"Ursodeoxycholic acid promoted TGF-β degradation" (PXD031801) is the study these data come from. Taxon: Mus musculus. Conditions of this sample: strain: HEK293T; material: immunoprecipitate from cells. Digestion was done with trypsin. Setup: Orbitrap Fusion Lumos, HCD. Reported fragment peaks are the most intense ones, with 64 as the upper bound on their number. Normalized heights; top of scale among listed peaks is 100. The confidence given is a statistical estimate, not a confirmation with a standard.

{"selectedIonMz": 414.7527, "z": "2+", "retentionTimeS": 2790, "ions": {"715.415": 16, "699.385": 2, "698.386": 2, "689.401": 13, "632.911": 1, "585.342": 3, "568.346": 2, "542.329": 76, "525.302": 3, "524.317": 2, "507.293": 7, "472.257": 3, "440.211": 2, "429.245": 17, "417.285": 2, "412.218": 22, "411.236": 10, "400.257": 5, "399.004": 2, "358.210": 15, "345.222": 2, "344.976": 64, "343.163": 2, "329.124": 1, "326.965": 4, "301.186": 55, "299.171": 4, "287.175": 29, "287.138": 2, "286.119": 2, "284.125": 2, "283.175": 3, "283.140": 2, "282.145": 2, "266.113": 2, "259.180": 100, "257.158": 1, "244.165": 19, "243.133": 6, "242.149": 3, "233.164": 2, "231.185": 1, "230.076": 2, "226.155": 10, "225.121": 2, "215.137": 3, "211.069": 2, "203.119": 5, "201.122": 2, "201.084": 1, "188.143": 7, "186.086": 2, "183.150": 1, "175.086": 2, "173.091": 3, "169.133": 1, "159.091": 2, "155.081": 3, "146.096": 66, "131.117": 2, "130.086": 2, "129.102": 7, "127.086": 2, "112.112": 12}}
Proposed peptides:
- (+26)-LFLQGPK - 40%
Ion assignments: [(244.165, "y2"), (301.186, "y3"), (429.245, "y4"), (542.329, "y5"), (689.401, "y6"), (287.175, "b2"), (400.257, "b3"), (585.342, "b5"), (129.102, "y1-H2O"), (130.086, "y1-NH3"), (226.155, "y2-H2O"), (283.175, "y3-H2O"), (411.236, "y4-H2O"), (412.218, "y4-NH3"), (525.302, "y5-NH3"), (112.112, "a1"), (259.180, "a2"), (127.086, "int GP-CO"), (155.081, "int GP"), (186.086, "int QG"), (242.149, "int LQ"), (283.140, "int QGP"), (299.171, "int LQG")]